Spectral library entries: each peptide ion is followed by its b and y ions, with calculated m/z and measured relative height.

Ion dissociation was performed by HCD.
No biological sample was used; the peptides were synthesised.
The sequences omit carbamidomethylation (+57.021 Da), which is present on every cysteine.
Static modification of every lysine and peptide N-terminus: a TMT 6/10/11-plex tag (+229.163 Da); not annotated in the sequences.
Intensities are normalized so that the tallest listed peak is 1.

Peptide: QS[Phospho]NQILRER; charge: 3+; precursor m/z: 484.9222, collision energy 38
• [175.119:1.00] <y1>
• [287.177:0.11] <y4(2+)>
• [304.162:0.27] <y2>
• [343.719:0.16] <y5(2+)>
• [358.229:0.17] <b1>
• [407.748:0.09] <y6(2+)>
• [460.263:0.07] <y3>
• [464.770:0.33] <y7(2+)>
• [573.347:0.12] <y4>
• [686.431:0.07] <y5>
• [767.329:0.08] <b4>

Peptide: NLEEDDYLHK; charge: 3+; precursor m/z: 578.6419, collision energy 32
• [257.171:1.00] <y2(2+)>
• [313.713:0.21] <y3(2+)>
• [344.213:0.06] <b1>
• [376.276:0.64] <y1>
• [395.245:0.16] <y4(2+)>
• [452.758:0.14] <y5(2+)>
• [457.297:0.10] <b2>
• [510.272:0.02] <y6(2+)>
• [513.335:1.00] <y2>
• [574.793:0.04] <y7(2+)>
• [586.340:0.19] <b3>
• [626.419:0.17] <y3>
• [679.825:0.04] <b9(2+)>
• [695.856:0.03] <y9(2+)>
• [715.382:0.11] <b4>
• [830.409:0.22] <b5>
• [945.436:0.92] <b6>
• [1108.500:0.47] <b7>
• [1221.584:0.26] <b8>

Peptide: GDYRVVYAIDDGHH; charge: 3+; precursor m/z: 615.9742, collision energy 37
• [156.077:1.00] <y1>
• [350.157:0.02] <y3>
• [361.195:0.03] <b4(2+)>
• [402.219:0.21] <b2>
• [460.264:0.01] <b6(2+)>
• [465.184:0.01] <y4>
• [541.795:0.02] <b7(2+)>
• [565.282:0.02] <b3>
• [577.314:0.06] <b8(2+)>
• [633.856:0.02] <b9(2+)>
• [691.369:0.10] <b10(2+)>
• [748.883:0.15] <b11(2+)>
• [777.393:0.08] <b12(2+)>
• [845.923:0.02] <b13(2+)>
• [1496.758:0.01] <b11>
• [1553.780:0.02] <b12>

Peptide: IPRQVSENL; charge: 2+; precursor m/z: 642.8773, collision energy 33
• [132.102:0.04] <y1>
• [246.145:0.16] <y2>
• [343.254:0.83] <b1>
• [362.737:0.10] <b4(2+)>
• [375.187:0.02] <y3>
• [412.271:0.07] <b5(2+)>
• [455.787:0.09] <b6(2+)>
• [462.219:0.02] <y4>
• [520.309:0.59] <b7(2+)>
• [577.330:0.73] <b8(2+)>
• [596.408:0.05] <b3>
• [689.346:0.01] <y6>
• [724.467:0.02] <b4>
• [823.535:0.03] <b5>
• [845.448:0.01] <y7>
• [910.567:0.02] <b6>
• [942.500:1.00] <y8>
• [1039.610:0.08] <b7>
• [1153.653:0.03] <b8>

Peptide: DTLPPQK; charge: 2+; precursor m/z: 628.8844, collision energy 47
• [345.197:0.99] <b1>
• [349.724:0.04] <y4(2+)>
• [376.276:0.49] <y1>
• [446.245:1.00] <b2>
• [504.334:0.21] <y2>
• [559.329:0.33] <b3>
• [601.387:0.69] <y3>
• [698.440:0.63] <y4>

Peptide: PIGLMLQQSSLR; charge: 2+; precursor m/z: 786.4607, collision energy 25
• [175.119:0.77] <y1>
• [288.203:0.13] <y2>
• [375.235:0.10] <y3>
• [440.307:1.00] <b2>
• [462.267:0.13] <y4>
• [497.328:0.28] <b3>
• [610.413:0.49] <b4>
• [718.384:0.24] <y6>
• [741.453:0.47] <b5>
• [831.468:0.26] <y7>
• [854.537:0.37] <b6>
• [962.509:0.27] <y8>
• [982.596:0.20] <b7>
• [1075.593:0.13] <y9>
• [1110.654:0.14] <b8>
• [1132.614:0.58] <y10>